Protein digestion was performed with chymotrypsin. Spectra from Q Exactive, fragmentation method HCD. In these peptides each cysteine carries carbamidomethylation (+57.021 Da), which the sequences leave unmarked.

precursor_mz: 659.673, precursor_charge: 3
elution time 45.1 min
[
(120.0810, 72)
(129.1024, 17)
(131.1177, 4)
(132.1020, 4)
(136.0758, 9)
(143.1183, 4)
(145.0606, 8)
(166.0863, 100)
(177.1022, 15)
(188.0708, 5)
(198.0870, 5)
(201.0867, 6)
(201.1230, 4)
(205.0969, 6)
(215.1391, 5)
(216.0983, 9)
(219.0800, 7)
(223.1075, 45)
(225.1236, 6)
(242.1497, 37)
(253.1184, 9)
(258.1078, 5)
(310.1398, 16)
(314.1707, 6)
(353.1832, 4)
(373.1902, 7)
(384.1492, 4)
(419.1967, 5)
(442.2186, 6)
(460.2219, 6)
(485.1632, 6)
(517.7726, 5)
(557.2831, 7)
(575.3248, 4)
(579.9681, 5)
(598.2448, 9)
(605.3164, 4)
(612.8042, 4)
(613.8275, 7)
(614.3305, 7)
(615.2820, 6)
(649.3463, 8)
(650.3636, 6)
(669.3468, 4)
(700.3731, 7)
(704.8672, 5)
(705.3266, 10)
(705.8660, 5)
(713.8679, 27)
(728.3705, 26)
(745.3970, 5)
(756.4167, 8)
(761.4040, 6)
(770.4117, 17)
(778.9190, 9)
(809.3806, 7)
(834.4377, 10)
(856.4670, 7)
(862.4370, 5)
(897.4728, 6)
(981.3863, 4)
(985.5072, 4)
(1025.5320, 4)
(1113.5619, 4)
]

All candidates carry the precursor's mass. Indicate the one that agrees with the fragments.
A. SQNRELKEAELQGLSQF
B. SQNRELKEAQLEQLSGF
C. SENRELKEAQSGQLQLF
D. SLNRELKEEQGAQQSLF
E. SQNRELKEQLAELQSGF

Answer E: SQNRELKEQLAELQSGF.

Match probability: 0.99
Fragment annotation: 120.08: Imm-F | 145.06: int SG | 166.09: y1 | 198.09: b2-H2O | 201.09: int AE | 205.10: y2-H2O | 216.10: b2 | 223.11: y2 | 242.15: int QL | 258.11: int EQ | 310.14: y3 | 314.17: int LAE | 557.28: b9(2+) | 605.32: b10-NH3(2+) | 613.83: b10(2+) | 614.33: b10(2+) 13C | 615.28: b5 | 649.35: b11(2+) | 700.37: a6 | 704.87: b12-H2O(2+) | 713.87: b12(2+) | 728.37: b6 | 761.40: b13-H2O(2+) | 770.41: b13(2+) | 834.44: b14(2+) | 856.47: b7 | 985.51: b8 | 1113.56: b9